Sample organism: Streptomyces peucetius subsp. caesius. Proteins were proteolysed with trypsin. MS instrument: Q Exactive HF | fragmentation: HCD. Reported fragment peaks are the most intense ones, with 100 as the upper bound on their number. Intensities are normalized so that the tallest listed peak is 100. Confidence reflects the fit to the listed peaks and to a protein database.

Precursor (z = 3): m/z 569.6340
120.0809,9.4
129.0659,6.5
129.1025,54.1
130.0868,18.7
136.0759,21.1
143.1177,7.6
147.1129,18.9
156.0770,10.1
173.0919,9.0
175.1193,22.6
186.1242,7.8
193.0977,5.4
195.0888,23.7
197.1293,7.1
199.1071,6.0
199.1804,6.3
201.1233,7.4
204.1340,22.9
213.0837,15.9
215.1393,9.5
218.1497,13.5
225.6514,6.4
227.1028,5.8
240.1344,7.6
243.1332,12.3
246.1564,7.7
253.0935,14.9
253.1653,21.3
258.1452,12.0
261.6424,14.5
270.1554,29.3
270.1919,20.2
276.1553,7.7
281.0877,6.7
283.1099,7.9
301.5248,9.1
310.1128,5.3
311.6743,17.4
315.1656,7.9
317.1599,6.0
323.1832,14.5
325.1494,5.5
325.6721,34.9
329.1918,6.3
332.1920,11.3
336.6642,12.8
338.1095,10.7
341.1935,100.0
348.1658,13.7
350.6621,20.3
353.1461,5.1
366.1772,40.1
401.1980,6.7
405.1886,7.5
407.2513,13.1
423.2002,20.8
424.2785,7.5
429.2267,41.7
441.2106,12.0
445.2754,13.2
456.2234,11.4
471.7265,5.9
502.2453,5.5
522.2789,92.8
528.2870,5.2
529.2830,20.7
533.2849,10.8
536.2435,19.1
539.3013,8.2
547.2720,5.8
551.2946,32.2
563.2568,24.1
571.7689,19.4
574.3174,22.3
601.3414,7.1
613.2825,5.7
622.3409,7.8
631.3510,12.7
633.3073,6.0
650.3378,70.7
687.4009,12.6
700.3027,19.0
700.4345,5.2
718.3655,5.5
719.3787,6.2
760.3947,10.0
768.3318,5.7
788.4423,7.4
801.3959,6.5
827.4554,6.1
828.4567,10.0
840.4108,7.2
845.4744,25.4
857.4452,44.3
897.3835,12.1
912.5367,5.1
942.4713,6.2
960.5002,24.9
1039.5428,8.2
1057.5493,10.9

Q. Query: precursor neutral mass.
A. 1705.880 Da, which is the difference m/z − 1.00728 multiplied by 3.

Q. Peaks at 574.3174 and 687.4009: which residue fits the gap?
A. A gap of 113.0835 fits leucine or isoleucine (L/I), residue mass 113.0841.

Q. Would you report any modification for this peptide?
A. Yes, it is modified: deamidation on N7.

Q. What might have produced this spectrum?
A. LRHDQPN[+0.9840]GTLELNAK (confidence 0.99)

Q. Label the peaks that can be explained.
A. y1 (147.1129), y2 (218.1497), y3 (332.1920), y4 (445.2754), y5 (574.3174), y6 (687.4009), y7 (788.4423), y8 (845.4744), y9 (960.5002), y10 (1057.5493), y10^2+ (529.2830), b2 (270.1919), b3 (407.2513), b4 (522.2789), b4^2+ (261.6424), b5 (650.3378), b5^2+ (325.6721), y1-H2O (129.1025), y1-NH3 (130.0868), y2-NH3 (201.1233), y3-NH3 (315.1656), y8-H2O (827.4554), y10-H2O (1039.5428), b2-NH3 (253.1653), b5-NH3 (633.3073), b5-NH3^2+ (317.1599), b7-NH3^2+ (423.2002), a5 (622.3409), internal-PN[+0.9840]GTLE (613.2825)

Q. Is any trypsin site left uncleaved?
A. The chain stayed uncut after R2, which makes 1.

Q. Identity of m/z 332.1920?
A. The m/z 332.1920 peak is y3, meaning the last 3 residues (NAK), charge 1+.

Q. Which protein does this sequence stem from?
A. Metallopeptidase TldD-related protein (OGH68_07900, A0ABY6I3R9), residues 168 to 182.